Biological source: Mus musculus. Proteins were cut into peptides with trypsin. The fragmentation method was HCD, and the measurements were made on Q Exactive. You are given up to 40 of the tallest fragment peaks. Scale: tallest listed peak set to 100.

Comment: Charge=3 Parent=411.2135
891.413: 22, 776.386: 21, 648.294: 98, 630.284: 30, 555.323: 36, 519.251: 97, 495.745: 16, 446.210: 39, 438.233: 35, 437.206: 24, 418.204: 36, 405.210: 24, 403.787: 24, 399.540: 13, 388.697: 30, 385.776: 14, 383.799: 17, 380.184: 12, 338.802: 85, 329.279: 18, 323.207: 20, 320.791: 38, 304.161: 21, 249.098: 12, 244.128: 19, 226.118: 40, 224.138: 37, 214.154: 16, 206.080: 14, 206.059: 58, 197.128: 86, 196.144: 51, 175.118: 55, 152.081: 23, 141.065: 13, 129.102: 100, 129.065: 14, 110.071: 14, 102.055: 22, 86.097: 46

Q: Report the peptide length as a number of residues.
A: Number of residues: 10.

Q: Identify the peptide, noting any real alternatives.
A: QLVDKETNER
Estimated confidence: very high, 99%

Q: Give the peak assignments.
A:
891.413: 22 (y7), 776.386: 21 (y6), 648.294: 98 (y5), 630.284: 30 (y5-H2O), 555.323: 36 (none), 519.251: 97 (y4), 495.745: 16 (y8^2+), 446.210: 39 (y7^2+), 438.233: 35 (b4-H2O), 437.206: 24 (y7-H2O^2+), 418.204: 36 (y3), 405.210: 24 (p-H2O^3+), 403.787: 24 (none), 399.540: 13 (none), 388.697: 30 (y6^2+), 385.776: 14 (none), 383.799: 17 (none), 380.184: 12 (y6-NH3^2+), 338.802: 85 (none), 329.279: 18 (none), 323.207: 20 (b3-H2O), 320.791: 38 (none), 304.161: 21 (y2), 249.098: 12 (none), 244.128: 19 (int. DK), 226.118: 40 (none), 224.138: 37 (b2-H2O), 214.154: 16 (a2), 206.080: 14 (none), 206.059: 58 (none), 197.128: 86 (none), 196.144: 51 (none), 175.118: 55 (y1), 152.081: 23 (none), 141.065: 13 (none), 129.102: 100 (none), 129.065: 14 (none), 110.071: 14 (none), 102.055: 22 (imm E), 86.097: 46 (imm L/I)

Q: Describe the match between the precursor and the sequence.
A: From the calculated m/z, 411.2141, an error of -1.4 ppm follows.